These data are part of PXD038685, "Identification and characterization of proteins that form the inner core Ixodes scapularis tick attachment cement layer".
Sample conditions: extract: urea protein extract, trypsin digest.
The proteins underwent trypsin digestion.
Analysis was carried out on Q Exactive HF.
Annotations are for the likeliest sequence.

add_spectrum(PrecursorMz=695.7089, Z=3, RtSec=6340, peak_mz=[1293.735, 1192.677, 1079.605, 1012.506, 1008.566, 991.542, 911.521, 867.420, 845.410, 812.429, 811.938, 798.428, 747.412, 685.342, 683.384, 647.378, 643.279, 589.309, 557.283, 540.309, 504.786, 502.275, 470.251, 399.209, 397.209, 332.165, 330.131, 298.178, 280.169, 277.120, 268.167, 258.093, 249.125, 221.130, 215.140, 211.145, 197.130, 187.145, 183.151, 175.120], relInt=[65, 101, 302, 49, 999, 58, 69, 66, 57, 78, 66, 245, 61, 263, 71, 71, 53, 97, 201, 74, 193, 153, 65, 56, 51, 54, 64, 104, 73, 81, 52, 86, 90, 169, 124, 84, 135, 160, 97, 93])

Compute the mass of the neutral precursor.
Evaluating 3 × (m/z − 1.00728) gives 2084.105 Da.

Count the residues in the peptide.
Residue count: 19.

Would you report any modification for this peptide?
Negative.

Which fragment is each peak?
* 175.12 = y1
* 399.21 = y3
* 470.25 = y4
* 557.28 = y5
* 685.34 = y6
* 798.43 = y7
* 911.52 = y8
* 1008.57 = y9
* 504.79 = y9(2+)
* 1079.61 = y10
* 540.31 = y10(2+)
* 1192.68 = y11
* 1293.74 = y12
* 647.38 = y12(2+)
* 747.41 = y14(2+)
* 811.94 = y15(2+)
* 215.14 = b2
* 991.54 = y9-NH3
* 197.13 = b2-H2O
* 298.18 = b3-H2O
* 187.15 = a2
* 183.15 = int PL-CO
* 211.15 = int PL
* 221.13 = int TF-CO
* 249.13 = int TF
* 277.12 = int FE
* 330.13 = int EEA

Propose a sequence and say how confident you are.
ITTFEEATLAPLLQSASHR, 0.99

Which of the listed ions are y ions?
y1, y3, y4, y5, y6, y7, y8, y9, y10, y11, y12, y14 and y15.